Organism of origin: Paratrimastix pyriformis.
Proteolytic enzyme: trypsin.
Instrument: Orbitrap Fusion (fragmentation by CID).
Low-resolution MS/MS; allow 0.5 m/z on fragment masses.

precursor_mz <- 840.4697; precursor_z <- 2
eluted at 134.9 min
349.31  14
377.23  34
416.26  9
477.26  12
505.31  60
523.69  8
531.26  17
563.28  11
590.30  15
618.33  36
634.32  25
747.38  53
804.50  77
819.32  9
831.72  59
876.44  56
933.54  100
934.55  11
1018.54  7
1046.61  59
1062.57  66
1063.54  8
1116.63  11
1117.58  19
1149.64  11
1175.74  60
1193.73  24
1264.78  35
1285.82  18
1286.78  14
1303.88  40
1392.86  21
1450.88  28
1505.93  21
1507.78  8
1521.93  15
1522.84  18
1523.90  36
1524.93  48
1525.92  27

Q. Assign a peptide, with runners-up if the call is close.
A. [TMT6plex]-FQIEEGIFAQIR (prob. 0.99)

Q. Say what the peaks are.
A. 349.31 -> a1 | 377.23 -> b1 | 416.26 -> y3 | 477.26 -> a2 | 505.31 -> b2 | 590.30 -> a3 | 618.33 -> b3 | 634.32 -> y5 | 747.38 -> y6 or b4 | 804.50 -> y7 | 831.72 -> precursor-H2O(2+) | 876.44 -> b5 | 933.54 -> y8 | 934.55 -> y8 isotope | 1018.54 -> a7 | 1046.61 -> b7 | 1062.57 -> y9 | 1063.54 -> y9 isotope | 1175.74 -> y10 | 1193.73 -> b8 | 1264.78 -> b9 | 1285.82 -> y11-H2O | 1286.78 -> y11-H2O isotope | 1303.88 -> y11 | 1392.86 -> b10 | 1505.93 -> b11

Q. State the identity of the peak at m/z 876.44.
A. The m/z 876.44 peak is b5, meaning the first 5 residues (FQIEE), charge 1+.

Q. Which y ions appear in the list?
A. y3, y5, y7, y8, y9, y10 and y11.